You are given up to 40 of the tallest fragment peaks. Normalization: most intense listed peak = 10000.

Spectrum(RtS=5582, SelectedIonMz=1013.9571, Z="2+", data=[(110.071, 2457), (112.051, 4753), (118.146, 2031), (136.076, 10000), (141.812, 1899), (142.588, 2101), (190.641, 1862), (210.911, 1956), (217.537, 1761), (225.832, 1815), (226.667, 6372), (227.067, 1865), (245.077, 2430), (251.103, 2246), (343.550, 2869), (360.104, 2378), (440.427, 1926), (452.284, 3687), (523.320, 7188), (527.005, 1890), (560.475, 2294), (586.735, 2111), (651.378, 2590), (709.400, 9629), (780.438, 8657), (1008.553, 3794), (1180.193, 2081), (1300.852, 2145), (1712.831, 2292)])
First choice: (tmtpro)-FAWAIDMADEDYEF - fairly high, 90%
Calculated monoisotopic mass: 2025.8991 Da
Protein's organism: Homo sapiens
Measured neutral mass: 2025.900 Da
Fragment matches: Y immonium 136.08 | int. DE-H2O 227.07 | int. DE 245.08 | int. DED 360.10 | b1 452.28 | b2 523.32 | b3 709.40 | b4 780.44 | b6 1008.55

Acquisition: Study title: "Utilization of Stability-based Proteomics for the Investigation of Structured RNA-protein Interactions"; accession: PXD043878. Organism of origin: Homo sapiens. Sample details: strain: LNCaP; material: nuclear lysate. The proteins were cleaved with trypsin. Instrument and fragmentation method: Orbitrap Exploris 480, HCD.